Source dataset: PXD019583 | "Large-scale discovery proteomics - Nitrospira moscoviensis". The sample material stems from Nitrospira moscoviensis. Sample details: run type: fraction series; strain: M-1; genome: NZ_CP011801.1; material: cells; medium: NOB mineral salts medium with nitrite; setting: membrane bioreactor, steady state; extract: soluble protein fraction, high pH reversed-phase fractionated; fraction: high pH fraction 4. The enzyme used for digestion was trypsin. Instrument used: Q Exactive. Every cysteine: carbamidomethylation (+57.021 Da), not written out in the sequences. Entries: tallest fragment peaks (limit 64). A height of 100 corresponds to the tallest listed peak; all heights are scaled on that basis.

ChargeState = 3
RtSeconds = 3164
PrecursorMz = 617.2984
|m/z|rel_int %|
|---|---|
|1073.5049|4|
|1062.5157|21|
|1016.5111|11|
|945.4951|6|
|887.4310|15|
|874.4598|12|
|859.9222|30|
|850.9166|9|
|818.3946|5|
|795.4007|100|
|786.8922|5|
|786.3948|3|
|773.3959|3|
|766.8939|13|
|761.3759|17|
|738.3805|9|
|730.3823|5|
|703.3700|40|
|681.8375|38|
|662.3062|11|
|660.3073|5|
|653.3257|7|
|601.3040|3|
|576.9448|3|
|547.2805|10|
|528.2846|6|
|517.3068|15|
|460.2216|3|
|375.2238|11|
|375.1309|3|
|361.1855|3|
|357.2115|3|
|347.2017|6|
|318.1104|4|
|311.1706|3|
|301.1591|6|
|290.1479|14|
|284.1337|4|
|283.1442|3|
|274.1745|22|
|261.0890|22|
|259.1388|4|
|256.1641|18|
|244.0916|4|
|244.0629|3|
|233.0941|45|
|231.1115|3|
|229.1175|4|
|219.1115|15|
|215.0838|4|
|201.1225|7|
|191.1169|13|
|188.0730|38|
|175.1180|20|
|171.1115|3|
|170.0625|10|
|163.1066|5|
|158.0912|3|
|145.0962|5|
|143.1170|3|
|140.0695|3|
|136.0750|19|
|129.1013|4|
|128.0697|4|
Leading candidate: MEGGLGSRPFDGEGLATR, probability 0.99
PTMs: none | Chemical formula: C77H124N24O27S | Mass error: -3.0 ppm | Explained intensity: 56% | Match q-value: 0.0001 | Stretches of unproven order: S7-R8, P9-F10, G12-E13, G14-L15, A16-T17
Ion assignments: y_1 175.1180, y_3 347.2017, y_5 517.3068, y_7 703.3700, y_8 818.3946, y_10 1062.5157, y_12++ 653.3257, y_13++ 681.8375, y_14++ 738.3805, y_15++ 766.8939, y_16++ 795.4007, y_17++ 859.9222, b_2 261.0890, b_3 318.1104, b_4 375.1309, y_1-NH3 158.0912, y_2-NH3 259.1388, y_11-NH3++ 601.3040, y_16-H2O++ 786.3948, y_16-NH3++ 786.8922, y_17-H2O++ 850.9166, a_2 233.0941, internal GL-CO 143.1170, internal GL 171.1115, internal EGG 244.0916, internal GSR 301.1591